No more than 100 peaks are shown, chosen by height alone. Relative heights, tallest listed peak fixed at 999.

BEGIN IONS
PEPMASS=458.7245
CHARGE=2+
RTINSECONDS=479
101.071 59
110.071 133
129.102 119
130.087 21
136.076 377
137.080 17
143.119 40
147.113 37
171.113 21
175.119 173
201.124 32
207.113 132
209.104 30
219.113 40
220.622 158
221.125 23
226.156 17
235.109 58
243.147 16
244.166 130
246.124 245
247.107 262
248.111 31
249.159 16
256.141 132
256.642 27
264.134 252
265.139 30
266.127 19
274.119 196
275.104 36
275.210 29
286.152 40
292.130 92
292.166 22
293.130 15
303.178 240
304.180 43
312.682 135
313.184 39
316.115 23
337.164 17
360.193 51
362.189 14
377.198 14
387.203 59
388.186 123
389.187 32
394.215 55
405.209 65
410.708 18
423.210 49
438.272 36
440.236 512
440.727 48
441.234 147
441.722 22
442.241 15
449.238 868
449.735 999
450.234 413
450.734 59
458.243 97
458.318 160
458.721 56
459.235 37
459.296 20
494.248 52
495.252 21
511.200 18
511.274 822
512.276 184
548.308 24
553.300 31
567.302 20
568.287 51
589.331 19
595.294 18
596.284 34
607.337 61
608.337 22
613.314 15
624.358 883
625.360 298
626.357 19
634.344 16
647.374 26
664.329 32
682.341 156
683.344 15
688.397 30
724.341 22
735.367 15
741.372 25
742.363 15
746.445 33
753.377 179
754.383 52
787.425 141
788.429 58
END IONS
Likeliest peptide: YAEDYKK
Probability correct: 0.90
Mods: none | Elemental formula: C42H61N9O14 | Calculated monoisotopic mass: 915.4338 Da | Explained intensity: 12% | Cleavages seen: 6 of 6 | Observed mass: 915.434 Da
Fragment assignments: 129.102 [y1-H2O], 130.087 [y1-NH3], 136.076 [Imm-Y], 137.080 [Imm-Y 13C], 147.113 [y1], 207.113 [a2], 235.109 [b2], 275.210 [y2], 377.198 [y6^2], 438.272 [y3], 553.300 [y4], 664.329 [y5-H2O], 682.341 [y5], 683.344 [y5 13C], 735.367 [y6-H2O], 753.377 [y6], 754.383 [y6 13C]

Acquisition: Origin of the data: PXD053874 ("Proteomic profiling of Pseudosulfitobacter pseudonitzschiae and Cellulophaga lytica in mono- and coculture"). Species in the dataset: Cellulophaga lytica and Pseudosulfitobacter pseudonitzschiae. The peptides come from proteins digested with trypsin. MS/MS on Orbitrap Exploris 480, fragmentation by HCD.